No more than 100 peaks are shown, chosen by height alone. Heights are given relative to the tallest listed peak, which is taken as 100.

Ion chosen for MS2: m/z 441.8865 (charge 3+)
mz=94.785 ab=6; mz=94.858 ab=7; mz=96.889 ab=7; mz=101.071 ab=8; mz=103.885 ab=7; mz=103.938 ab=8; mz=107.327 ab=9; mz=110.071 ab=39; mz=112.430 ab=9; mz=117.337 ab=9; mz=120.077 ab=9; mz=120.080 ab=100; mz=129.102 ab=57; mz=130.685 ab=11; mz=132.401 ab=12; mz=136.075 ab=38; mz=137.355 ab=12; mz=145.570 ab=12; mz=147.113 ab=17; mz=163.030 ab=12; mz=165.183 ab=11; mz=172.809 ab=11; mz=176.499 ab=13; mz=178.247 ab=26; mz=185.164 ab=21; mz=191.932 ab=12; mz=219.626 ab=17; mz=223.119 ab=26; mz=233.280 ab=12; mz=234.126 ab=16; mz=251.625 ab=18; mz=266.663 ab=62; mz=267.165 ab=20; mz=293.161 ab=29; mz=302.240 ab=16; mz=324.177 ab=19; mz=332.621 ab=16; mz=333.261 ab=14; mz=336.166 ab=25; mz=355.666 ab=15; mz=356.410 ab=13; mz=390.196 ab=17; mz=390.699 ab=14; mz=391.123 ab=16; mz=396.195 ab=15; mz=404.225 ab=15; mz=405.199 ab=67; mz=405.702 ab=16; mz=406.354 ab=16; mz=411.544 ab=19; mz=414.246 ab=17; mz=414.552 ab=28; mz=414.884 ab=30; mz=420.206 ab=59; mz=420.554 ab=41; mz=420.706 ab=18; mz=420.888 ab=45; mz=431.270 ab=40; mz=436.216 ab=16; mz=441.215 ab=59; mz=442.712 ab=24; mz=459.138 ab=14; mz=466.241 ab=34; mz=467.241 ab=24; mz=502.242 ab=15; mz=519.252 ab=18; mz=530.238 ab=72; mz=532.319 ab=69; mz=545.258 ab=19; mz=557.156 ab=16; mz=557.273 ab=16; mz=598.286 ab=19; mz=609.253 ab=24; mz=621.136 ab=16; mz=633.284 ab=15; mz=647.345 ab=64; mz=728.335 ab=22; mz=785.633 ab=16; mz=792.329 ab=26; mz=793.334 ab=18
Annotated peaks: 147.113 = y1, 431.270 = y3, 532.319 = y4, 266.663 = y4²⁺, 647.345 = y5, 324.177 = y5²⁺, 530.238 = b4, 792.329 = b6, 129.102 = y1-H2O, 414.246 = y3-NH3, 502.242 = y8-NH3²⁺, 466.241 = b4-CH4SO, 728.335 = b6-CH4SO, 420.554 = prec-CH4SO³⁺, 101.071 = immonium Q, 120.080 = immonium F, 267.165 = y4²⁺ iso1, 420.888 = prec-CH4SO³⁺ iso1, 793.334 = b6 iso1
Hits:
1) M[Oxidation]RPEFDTQRK | confident, 99%
PTMs: oxidation on M1
Elemental formula: C55H90N18O18S
Calculated mass: 1322.6401 Da
Precursor error: -1.8 ppm
Explained intensity: 39%
Cleavages seen: 5 of 9
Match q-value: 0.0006

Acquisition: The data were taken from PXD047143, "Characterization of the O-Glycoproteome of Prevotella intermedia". Taxonomy: Prevotella intermedia ATCC 25611 = DSM 20706. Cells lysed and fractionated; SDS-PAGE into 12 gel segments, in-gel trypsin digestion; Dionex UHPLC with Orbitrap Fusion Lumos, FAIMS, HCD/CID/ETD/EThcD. Sample conditions: strain: ATCC 25611. Peptides were generated by digestion with trypsin. Instrument | Orbitrap Fusion Lumos.